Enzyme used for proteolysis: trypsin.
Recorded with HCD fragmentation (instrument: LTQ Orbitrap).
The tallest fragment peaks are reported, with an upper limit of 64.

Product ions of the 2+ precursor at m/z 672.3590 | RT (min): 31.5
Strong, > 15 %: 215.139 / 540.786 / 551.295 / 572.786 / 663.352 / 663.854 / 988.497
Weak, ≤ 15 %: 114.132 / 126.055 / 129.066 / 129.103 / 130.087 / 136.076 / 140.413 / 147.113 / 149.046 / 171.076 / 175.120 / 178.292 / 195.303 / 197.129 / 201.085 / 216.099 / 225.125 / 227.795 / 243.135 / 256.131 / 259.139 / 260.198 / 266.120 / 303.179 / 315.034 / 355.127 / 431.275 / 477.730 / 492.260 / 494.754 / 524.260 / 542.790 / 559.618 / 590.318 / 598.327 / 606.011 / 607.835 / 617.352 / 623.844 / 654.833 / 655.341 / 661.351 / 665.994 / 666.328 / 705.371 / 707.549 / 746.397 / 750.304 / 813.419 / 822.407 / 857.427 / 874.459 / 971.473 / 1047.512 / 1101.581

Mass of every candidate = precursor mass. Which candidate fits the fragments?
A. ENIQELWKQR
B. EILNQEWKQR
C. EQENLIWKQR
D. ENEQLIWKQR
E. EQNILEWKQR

B, i.e. EILNQEWKQR.

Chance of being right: 99%
Fragment assignments:
y1	175.120
y2	303.179
y3	431.275
y4	617.352
y5	746.397
y6	874.459
y7	988.497
y7++	494.754
y8	1101.581
y8++	551.295
y9++	607.835
b2	243.135
b5	598.327
y6-NH3	857.427
y7-NH3	971.473
y8-NH3++	542.790
b2-H2O	225.125
a2	215.139
precursor-H2O++	663.352
precursor-NH3++	663.854